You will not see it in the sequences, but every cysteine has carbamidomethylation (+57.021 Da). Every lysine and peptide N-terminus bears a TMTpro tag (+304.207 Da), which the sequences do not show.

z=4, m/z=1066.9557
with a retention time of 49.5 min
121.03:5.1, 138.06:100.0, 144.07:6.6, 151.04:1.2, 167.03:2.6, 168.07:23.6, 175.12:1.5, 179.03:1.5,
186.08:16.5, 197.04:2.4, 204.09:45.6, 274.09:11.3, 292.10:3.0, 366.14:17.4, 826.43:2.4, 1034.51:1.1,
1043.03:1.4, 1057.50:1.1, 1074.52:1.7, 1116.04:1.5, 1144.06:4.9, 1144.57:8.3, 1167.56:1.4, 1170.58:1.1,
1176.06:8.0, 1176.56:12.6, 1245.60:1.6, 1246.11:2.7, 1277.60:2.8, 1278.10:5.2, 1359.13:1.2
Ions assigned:
175.12  y1 +R
826.43  b5
1057.50  b7 +CA
1170.58  b8 +L
1074.52  y9-NH3
1144.57  y10-H2O
138.06  HexNAc fragment oxonium
144.07  HexNAc fragment oxonium
168.07  HexNAc-2H2O oxonium
186.08  HexNAc-H2O oxonium
204.09  HexNAc oxonium
274.09  NeuAc-H2O oxonium
292.10  NeuAc oxonium
366.14  HexHexNAc oxonium
1176.06  Y1²⁺
1277.60  Y2²⁺
1176.56  Y1²⁺+i
1278.10  Y2²⁺+i
Call: GTFTDCALAN[Glycan:HexNAc5Hex5NeuAc1]M[Oxidation]TEQIR
Assignment confidence: very likely, 90%
Chemical formula: C164[13C]7H279N29[15N]2O89S2; Precursor error: +1.4 ppm; Cleavages seen: 4 of 15; Protein: Collagen alpha-2(VI) chain (COL6A2, P12110); Organism: Homo sapiens; Precursor neutral mass: 4263.794 Da; Stretches of unproven order: G1-D5, C6-A7, A9-I15

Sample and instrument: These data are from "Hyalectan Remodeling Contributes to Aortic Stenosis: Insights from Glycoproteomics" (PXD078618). This one is from Homo sapiens. Recorded for this sample: material: aortic valve leaflet; extract: guanidine HCl extract, glycopeptide enriched (HILIC-Z); multiplexed groups: control valve, noncalcified and calcified regions of diseased valve, pooled reference. The protease here was trypsin. For these measurements the instrument was Orbitrap Ascend and fragmentation was done by HCD.